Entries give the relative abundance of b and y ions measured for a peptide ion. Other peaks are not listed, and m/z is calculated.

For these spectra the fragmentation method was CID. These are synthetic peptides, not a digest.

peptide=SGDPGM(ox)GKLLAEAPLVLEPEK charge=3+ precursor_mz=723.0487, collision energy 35
260.088 4 b3
276.155 1 y2
308.171 1 y5²⁺
357.140 1 b4
373.208 11 y3
414.162 1 b5
414.247 1 y7²⁺
430.203 1 b9²⁺
462.774 50 y8²⁺
486.745 1 b10²⁺
498.292 8 y9²⁺
502.251 31 y4
522.263 8 b11²⁺
561.197 5 b6
586.784 12 b12²⁺
598.332 1 y11²⁺
615.335 15 y5
618.219 1 b7
622.303 100 b13²⁺
654.874 1 y12²⁺
670.829 6 b14²⁺
714.403 22 y6
746.314 2 b8
775.464 1 y14²⁺
776.906 22 b16²⁺
803.974 3 y15²⁺
827.487 6 y7
833.448 47 b17²⁺
859.398 1 b9
877.492 1 y16²⁺
897.969 18 b18²⁺
906.003 5 y17²⁺
924.540 86 y8
946.495 2 b19²⁺
972.482 5 b10
995.577 9 y9
1011.017 3 b20²⁺
1012.043 6 y19²⁺
1040.553 1 y20²⁺
1043.519 4 b11
1124.620 5 y10
1172.562 3 b12
1195.657 4 y11
1243.599 17 b13
1308.741 1 y12
1340.651 1 b14
1453.736 1 b15

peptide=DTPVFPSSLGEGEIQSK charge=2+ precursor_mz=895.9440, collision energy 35
362.203 1 y3
413.203 8 b4
424.211 1 y8²⁺
475.287 7 y4
480.753 1 y9²⁺
524.269 1 y10²⁺
560.271 17 b5
604.330 1 y5
616.312 7 y12²⁺
657.324 1 b6
661.352 3 y6
689.846 13 y13²⁺
739.380 1 y14²⁺
744.356 2 b7
787.907 89 y15²⁺
790.394 2 y7
831.388 6 b8
838.430 7 y16²⁺
847.416 21 y8
944.472 4 b9
1001.494 3 b10
1047.532 4 y10
1130.536 2 b11
1134.564 5 y11
1231.616 100 y12
1316.600 7 b13
1378.685 22 y13
1429.685 2 b14
1477.753 2 y14
1557.743 4 b15
1644.775 2 b16
1675.854 1 y16

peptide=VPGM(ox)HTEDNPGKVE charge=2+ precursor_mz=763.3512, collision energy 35
247.129 2 y2
254.150 1 b3
375.224 6 y3
401.185 3 b4
432.245 2 y4
442.184 1 b8²⁺
494.733 1 y9²⁺
499.206 2 b9²⁺
529.298 36 y5
538.244 4 b5
547.732 2 b10²⁺
563.262 5 y10²⁺
576.243 9 b11²⁺
636.780 3 y11²⁺
639.292 5 b6
640.290 83 b12²⁺
643.341 47 y6
665.291 35 y12²⁺
689.825 100 b13²⁺
713.817 44 y13²⁺
768.334 1 b7
883.361 49 b8
887.411 3 y8
988.458 7 y9
997.404 63 b9
1094.457 2 b10
1125.517 9 y10
1151.479 23 b11
1272.552 1 y11
1279.574 3 b12
1329.574 4 y12
1426.627 1 y13